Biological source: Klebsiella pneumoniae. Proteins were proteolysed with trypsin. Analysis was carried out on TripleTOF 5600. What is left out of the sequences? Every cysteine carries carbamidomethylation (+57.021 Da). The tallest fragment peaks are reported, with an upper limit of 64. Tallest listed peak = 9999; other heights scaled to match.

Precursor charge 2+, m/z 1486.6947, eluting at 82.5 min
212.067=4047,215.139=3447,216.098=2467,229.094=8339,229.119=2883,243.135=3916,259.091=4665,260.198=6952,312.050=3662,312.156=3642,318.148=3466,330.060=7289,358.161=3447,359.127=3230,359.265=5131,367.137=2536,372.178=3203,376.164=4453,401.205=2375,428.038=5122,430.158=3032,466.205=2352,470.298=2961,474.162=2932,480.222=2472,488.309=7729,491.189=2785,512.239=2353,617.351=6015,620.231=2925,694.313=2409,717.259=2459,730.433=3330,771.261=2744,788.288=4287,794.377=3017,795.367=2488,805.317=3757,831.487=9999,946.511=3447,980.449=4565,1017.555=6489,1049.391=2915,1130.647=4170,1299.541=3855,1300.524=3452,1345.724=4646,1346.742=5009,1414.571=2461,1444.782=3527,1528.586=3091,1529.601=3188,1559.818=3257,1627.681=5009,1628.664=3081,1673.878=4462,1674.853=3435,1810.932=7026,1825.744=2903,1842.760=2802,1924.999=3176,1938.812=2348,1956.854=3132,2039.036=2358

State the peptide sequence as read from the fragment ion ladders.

With a charge of 2+, the precursor at m/z 1486.6947 amounts to 2971.375 Da as a neutral molecule.

The y-ion series, read from the C-terminus, with a start of 19.018 (water plus a proton):
y2 260.198: +241.180 = possibly K + L/I (order not shown)
y3 359.265: +99.067 = V
y4 488.309: +129.044 = E
y5 617.351: +129.042 = E
y6 730.433: +113.082 = L/I
y7 831.487: +101.054 = T
y8 946.511: +115.024 = D
y9 1017.555: +71.044 = A
y10 1130.647: +113.092 = L/I
y12 1345.724: +215.077 = possibly N + T, or Q + S (order not shown)
y13 1444.782: +99.058 = V
y14 1559.818: +115.036 = D
y15 1673.878: +114.060 = N
y16 1810.932: +137.054 = H
y18 2039.036: +228.104 = possibly D + L/I, or E + V, or M + P, or N + N (order not shown)
Last y -> MH+ (whole peptide): 933.35 = residues not identified by this step

From the N-terminus, the b series, with one proton (1.007) as its origin:
b2 229.094: +228.087 = possibly M + P, or N + N (order not shown)
b3 376.164: +147.070 = F
b4 491.189: +115.025 = D
b5 620.231: +129.042 = E
b7 805.317: +185.086 = possibly A + N, or G + Q (order not shown)
b9 1049.391: +244.074 = possibly D + E, or M(+15.99) + P (order not shown)
b11 1299.541: +250.150 = possibly H + L/I (order not shown)
b? 1627.681: +328.140 = residues not identified by this step
b? 1842.760: +215.079 = possibly N + T, or Q + S (order not shown)

From b 805.317, y 2039.036 and the neutral mass: 129.04 = E
From b 1049.391, y 2039.036 and the neutral mass: 115.04 = D
From b 1049.391, y 1810.932 and the neutral mass: 113.07 = L/I

Reading, N- to C-terminus: <228.087>FDE<185.086>EDLHNDV<215.079>LADTLEEV<241.180> (unresolved stretches are given as masses). L = Leu or Ile.

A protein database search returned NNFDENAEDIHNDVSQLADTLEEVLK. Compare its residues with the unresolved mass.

NN weighs 228.086, for the gap of 228.087.
NA weighs 185.080, for the gap of 185.086.
SQ weighs 215.091, for the gap of 215.079.
LK weighs 241.179, for the gap of 241.180.
Whole peptide: calculated 2971.368 Da, measured 2971.375.

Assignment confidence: 99%
Peak identities: y2 260.198, y3 359.265, y4 488.309, y5 617.351, y6 730.433, y7 831.487, y8 946.511, y9 1017.555, y10 1130.647, y12 1345.724, y13 1444.782, y14 1559.818, y15 1673.878, y16 1810.932, y18 2039.036, b2 229.094, b3 376.164, b4 491.189, b5 620.231, b7 805.317, b9 1049.391, b11 1299.541, b13 1528.586, b14 1627.681, b16 1842.760, y4-H2O 470.298, b2-NH3 212.067, b4-NH3 474.162, b6-NH3 717.259, b7-NH3 788.288, b16-NH3 1825.744, b17-NH3 1938.812, TL internal 215.139, SQ internal 216.098, DI internal 229.119, LE internal 243.135, EE internal 259.091, EDI internal 358.161, HND internal 367.137, LEE internal 372.178, LADT internal 401.205, DENA internal 430.158, HNDV internal 466.205, DIHN internal 480.222, b13+i 1529.601